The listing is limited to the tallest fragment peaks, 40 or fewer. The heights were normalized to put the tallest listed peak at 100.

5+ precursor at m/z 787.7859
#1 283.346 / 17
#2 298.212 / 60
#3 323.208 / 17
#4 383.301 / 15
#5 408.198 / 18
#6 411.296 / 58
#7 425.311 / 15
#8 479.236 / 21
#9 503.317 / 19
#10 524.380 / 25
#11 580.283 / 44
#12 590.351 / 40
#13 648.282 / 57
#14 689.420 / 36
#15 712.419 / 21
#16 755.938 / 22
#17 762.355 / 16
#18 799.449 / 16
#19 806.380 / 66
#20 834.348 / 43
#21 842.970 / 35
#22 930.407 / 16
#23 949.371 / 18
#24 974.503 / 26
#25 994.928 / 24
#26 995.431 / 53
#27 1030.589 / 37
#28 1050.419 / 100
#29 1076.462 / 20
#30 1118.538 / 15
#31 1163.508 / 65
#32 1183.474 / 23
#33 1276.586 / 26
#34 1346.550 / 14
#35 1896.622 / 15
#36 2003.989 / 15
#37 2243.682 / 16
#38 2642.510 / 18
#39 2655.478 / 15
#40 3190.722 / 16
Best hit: HQAAATPEPPQKDDDEEEYVSSSPPKAPMIVSGVVTK - 90%
Modified residues: none; Bonds covered: 15 of 36; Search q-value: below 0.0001; Source protein: Death-associated protein (DAP1, E6ZIF3); Taxon: Dicentrarchus labrax; Neutral mass: 3933.893 Da; Residues whose order the peaks leave open: H1-A4, P7-E8, P9-E17, P24-A27, P28-I30, G33-K37
Peak labels:
- y5, 503.32
- y6, 590.35
- y7, 689.42
- y10, 1030.59
- y14^2, 712.42
- y15^2, 755.94
- y16^2, 799.45
- y17^2, 842.97
- b4, 408.20
- b5, 479.24
- b6, 580.28
- b8, 806.38
- b17^2, 930.41
- b18^2, 994.93
- b19^2, 1076.46
- internal PPK, 323.21
- b18^2 iso1, 995.43

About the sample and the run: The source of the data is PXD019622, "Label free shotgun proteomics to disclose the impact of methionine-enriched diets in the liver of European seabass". The sample analysed here came from Dicentrarchus labrax. Conditions of this sample: material: liver; time: 85 days of feeding. Cleavage enzyme: trypsin. The mass spectrometer was Q Exactive.